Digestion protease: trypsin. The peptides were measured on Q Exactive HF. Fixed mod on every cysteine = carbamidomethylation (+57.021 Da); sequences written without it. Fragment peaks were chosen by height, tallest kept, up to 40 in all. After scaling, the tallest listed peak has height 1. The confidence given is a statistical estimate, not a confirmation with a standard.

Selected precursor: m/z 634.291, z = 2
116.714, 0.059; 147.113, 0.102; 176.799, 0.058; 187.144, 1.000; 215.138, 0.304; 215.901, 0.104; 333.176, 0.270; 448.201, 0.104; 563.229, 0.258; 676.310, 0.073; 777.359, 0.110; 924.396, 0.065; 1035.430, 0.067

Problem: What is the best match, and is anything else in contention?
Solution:
1) TLEM(+15.99)TLDDGEK (almost certain, 99%)

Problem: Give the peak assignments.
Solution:
a2+ 187.144
b2+ 215.138
y3+ 333.176
y5+ 563.229
y7+ 777.359
y4+ 448.201
y1+ 147.113
y6+ 676.310
y9-H2O+ 1035.430
y8+ 924.396